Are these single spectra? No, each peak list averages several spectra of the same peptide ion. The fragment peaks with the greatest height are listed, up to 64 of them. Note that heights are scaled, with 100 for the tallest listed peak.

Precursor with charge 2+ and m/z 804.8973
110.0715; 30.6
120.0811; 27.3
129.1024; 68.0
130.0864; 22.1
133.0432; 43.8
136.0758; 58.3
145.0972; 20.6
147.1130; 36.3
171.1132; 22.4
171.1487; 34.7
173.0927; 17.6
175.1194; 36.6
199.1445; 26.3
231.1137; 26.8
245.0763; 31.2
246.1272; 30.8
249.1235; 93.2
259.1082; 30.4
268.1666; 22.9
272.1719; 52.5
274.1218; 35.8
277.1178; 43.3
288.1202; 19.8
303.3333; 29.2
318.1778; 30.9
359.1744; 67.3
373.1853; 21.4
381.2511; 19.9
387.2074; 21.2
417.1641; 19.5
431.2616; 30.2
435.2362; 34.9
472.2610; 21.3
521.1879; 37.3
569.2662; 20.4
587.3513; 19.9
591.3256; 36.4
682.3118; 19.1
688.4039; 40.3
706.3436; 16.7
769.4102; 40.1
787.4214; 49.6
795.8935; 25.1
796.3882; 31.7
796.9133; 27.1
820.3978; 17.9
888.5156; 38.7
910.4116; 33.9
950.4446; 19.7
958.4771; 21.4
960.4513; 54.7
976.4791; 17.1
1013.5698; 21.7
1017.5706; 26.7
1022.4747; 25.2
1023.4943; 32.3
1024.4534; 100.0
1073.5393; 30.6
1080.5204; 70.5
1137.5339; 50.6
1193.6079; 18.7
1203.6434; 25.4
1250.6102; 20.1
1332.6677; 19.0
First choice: VVC[Carbamidomethyl]LLGM[Oxidation]NDGVYPR - high, 99%
Elemental formula: C69H113N19O21S2; Calculated mass: 1607.7800 Da; Share of listed intensity explained: 39%; Backbone bonds with an ion: 10 of 13; Protein: RecBCD enzyme subunit RecC (recC, P07648); Residues: 674-687; Residues whose order the peaks leave open: G6-M7, G10-V11
Matched peaks: 175.1194 = y1 | 272.1719 = y2 | 435.2362 = y3 | 591.3256 = y5 | 706.3436 = y6 | 820.3978 = y7 | 1024.4534 = y9 | 1137.5339 = y10 | 569.2662 = y10 2+ | 1250.6102 = y11 | 199.1445 = b2 | 359.1744 = b3 | 472.2610 = b4 | 960.4513 = y9-CH4SO | 1073.5393 = y10-CH4SO | 171.1487 = a2 | 795.8935 = p-H2O 2+ | 796.3882 = p-NH3 2+ | 373.1853 = internal-VC[Carbamidomethyl]L | 387.2074 = internal-C[Carbamidomethyl]LL | 133.0432 = imm. C(cam) | 136.0758 = imm. Y

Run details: Species sampled: Escherichia coli. Frag. method: HCD.